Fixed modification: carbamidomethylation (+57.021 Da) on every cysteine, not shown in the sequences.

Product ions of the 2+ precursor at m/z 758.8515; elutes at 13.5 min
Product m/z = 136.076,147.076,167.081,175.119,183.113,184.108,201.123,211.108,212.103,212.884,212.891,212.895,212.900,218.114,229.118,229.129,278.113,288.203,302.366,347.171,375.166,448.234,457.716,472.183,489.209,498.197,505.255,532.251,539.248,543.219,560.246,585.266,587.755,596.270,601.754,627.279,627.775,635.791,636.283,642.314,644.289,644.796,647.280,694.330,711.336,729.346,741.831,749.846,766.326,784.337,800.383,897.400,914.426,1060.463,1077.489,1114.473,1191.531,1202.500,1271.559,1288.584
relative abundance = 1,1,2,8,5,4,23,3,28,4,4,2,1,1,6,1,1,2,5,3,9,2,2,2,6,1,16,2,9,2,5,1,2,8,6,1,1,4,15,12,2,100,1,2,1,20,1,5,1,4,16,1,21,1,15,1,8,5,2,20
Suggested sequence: EVPNYNASHGCIR
Confidence in the match: 99%
Mass error: -0.3 ppm
Share of listed intensity explained: 87%
Bond coverage: 12 of 12
Measured neutral mass: 1515.688 Da
Residues whose order the peaks leave open: none
Peak annotations: immonium Y (136.076) | y1 (175.119) | internal PN-CO (184.108) | a2 (201.123) | b2-H2O (211.108) | internal PN (212.103) | b2 (229.118) | internal NY (278.113) | y2 (288.203) | internal PNY (375.166) | y3 (448.234) | y8++ (457.716) | internal PNYN (489.209) | y4 (505.255) | y9++ (539.248) | internal PNYNA (560.246) | b5-H2O (585.266) | y10-NH3++ (587.755) | y10++ (596.270) | y11-H2O++ (635.791) | y11-NH3++ (636.283) | y5 (642.314) | y11++ (644.796) | internal PNYNAS (647.280) | y12++ (694.330) | y6-H2O (711.336) | y6 (729.346) | p-H2O++ (749.846) | y7 (800.383) | y8-NH3 (897.400) | y8 (914.426) | y9-NH3 (1060.463) | y9 (1077.489) | y10 (1191.531) | y11-NH3 (1271.559) | y11 (1288.584)

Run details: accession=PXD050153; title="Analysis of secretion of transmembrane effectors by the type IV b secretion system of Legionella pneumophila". Sample species: Legionella pneumophila. The protein sample was treated with trypsin for digestion. Acquisition details: instrument Q Exactive, fragmentation HCD.